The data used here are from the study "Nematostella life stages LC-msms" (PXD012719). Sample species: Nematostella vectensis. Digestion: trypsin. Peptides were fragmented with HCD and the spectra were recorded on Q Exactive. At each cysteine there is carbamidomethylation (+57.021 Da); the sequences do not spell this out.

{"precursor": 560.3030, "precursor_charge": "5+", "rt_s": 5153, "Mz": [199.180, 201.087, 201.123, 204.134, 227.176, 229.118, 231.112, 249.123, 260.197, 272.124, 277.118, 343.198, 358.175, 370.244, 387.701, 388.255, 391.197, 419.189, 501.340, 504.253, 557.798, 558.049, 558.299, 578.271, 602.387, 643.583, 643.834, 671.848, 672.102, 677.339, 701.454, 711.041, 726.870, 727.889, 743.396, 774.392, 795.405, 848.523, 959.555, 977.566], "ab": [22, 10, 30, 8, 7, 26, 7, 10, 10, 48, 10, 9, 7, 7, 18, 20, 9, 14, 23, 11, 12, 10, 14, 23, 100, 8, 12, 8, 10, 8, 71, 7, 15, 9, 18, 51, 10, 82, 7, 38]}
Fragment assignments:
  578.27 y6
  677.34 y7
  774.39 y8
  387.70 y8^2
  726.87 y16^2
  795.41 y17^2
  711.04 y22^3
  743.40 y23^3
  227.18 b2
  199.18 a2
Putative IDs:
* ILDLDPSKVNIHGGAVSIGHPVGMSGAR, 0.90
Modified residues: none; Theoretical neutral mass: 2796.4705 Da; Precursor mass error: +2.9 ppm; Backbone bonds with an ion: 8 of 27; From protein: acetyl-CoA C-acetyltransferase (NEMVEDRAFT_v1g239738, A7RPB4); Residues: 330-357; Observed mass: 2796.479 Da